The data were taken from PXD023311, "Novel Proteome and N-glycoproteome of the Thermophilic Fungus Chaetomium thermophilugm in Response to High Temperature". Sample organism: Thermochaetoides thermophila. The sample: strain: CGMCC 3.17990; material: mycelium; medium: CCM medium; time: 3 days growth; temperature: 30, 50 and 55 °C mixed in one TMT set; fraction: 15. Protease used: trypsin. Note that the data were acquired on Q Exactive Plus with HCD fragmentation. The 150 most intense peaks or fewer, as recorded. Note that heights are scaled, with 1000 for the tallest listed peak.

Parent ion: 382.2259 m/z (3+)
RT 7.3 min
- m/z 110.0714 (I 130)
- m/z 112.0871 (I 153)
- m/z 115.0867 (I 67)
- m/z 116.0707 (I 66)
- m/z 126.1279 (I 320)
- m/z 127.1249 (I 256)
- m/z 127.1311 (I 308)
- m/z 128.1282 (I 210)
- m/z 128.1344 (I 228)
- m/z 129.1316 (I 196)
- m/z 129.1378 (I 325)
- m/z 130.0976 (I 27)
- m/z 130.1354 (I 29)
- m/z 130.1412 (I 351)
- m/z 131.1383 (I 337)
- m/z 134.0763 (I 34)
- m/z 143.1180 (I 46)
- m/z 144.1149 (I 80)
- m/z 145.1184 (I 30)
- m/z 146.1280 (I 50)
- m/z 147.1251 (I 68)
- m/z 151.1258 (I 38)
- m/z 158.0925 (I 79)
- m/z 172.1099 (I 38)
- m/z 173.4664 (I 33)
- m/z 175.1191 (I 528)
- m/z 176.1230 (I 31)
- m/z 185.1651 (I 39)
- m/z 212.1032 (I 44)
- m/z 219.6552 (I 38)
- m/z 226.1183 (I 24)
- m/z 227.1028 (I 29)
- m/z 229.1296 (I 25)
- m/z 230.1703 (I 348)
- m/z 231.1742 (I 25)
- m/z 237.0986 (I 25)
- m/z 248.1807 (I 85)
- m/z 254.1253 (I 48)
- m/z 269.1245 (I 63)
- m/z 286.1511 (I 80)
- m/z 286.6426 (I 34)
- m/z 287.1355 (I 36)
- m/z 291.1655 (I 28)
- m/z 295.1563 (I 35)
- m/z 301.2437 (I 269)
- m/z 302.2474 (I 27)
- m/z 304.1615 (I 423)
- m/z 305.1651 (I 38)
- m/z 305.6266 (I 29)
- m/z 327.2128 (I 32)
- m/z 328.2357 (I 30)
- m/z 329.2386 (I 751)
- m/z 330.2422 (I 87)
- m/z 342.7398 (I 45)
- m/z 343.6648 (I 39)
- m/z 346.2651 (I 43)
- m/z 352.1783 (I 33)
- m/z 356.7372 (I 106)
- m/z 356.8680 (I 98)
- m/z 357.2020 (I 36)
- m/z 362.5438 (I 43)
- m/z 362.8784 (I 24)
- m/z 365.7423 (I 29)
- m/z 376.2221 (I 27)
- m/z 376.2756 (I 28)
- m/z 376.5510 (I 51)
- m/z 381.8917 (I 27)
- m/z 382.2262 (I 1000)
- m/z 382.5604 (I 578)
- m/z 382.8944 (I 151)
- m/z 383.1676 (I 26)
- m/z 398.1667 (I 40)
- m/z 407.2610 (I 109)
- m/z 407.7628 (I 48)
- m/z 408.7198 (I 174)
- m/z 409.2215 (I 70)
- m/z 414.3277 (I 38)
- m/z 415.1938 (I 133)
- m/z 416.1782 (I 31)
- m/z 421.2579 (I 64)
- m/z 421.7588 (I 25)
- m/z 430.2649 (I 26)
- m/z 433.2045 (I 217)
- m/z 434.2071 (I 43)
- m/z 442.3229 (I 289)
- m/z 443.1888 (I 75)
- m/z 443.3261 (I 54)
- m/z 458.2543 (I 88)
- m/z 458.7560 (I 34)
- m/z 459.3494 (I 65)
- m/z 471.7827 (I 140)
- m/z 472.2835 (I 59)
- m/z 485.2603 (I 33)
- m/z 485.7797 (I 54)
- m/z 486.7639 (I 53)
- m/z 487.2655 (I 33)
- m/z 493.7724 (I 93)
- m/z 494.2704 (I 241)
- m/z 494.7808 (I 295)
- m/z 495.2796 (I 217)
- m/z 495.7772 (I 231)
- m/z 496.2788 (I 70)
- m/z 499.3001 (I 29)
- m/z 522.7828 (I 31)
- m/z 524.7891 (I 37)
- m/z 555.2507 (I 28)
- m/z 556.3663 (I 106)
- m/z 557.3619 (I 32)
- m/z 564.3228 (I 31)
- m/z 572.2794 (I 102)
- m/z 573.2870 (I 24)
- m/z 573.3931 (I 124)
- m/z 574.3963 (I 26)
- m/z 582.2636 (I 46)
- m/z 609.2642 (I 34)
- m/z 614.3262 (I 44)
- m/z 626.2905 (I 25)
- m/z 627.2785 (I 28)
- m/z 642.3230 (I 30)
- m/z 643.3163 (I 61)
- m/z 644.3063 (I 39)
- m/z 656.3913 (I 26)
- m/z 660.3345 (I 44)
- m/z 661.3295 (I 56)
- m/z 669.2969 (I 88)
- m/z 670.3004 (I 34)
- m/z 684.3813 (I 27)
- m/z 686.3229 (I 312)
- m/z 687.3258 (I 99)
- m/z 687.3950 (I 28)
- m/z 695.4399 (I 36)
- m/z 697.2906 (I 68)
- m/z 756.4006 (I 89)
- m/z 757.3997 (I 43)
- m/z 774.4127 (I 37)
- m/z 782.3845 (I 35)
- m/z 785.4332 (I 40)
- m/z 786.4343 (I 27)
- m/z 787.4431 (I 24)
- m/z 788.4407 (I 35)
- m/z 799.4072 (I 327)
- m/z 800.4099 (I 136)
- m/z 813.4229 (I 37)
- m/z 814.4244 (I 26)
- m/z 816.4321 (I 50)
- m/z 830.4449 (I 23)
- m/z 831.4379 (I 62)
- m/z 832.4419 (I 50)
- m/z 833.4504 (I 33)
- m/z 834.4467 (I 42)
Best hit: (+229.16)-VINREER - 99%
Modifications: a TMT 6/10/11-plex tag on the N-terminus
Error: -0.4 ppm
Intensity explained: 65%
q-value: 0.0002
Species: Chaetomium thermophilum
Neutral mass: 1143.656 Da
Assigned peaks:
- 382.2262: precursor^3
- 329.2386: b1
- 382.5604: precursor^3 13C
- 175.1191: y1
- 304.1615: y2
- 130.1412: reporter
- 230.1703: tag ion
- 131.1383: reporter
- 799.4072: y6-17
- 129.1378: reporter
- 126.1279: reporter
- 686.3229: y5-17
- 127.1311: reporter
- 442.3229: b2
- 301.2437: a1
- 127.1249: reporter
- 128.1344: reporter
- 433.2045: y3
- 128.1282: reporter
- 129.1316: reporter
- 408.7198: y6^2
- 112.0871: imm R-17
- 382.8944: precursor^3 13C2
- 800.4099: y6-17 13C
- 415.1938: y3-18
- 356.7372: b4^2
- 556.3663: b3
- 572.2794: y4-17
- 687.3258: y5-17 13C
- 330.2422: b1 13C
- 286.1511: y2-18
- 158.0925: y1-17
- 409.2215: y6^2 13C
- 421.2579: b5^2
- 485.7797: b6^2
- 443.3261: b2 13C
- 376.5510: precursor-17^3
- 816.4321: y6
- 434.2071: y3 13C
- 343.6648: y5-17^2
- 414.3277: a2
- 305.1651: y2 13C
- 695.4399: b4-17
- 287.1355: y2-17
- 295.1563: y4^2
- 286.6426: y4-17^2
- 352.1783: y5^2
- 176.1230: y1 13C
- 416.1782: y3-17
- 130.1354: reporter
- 376.2221: precursor-18^3
- 302.2474: a1 13C
- 231.1742: tag ion 13C
- 421.7588: b5^2 13C
- 573.2870: y4-17 13C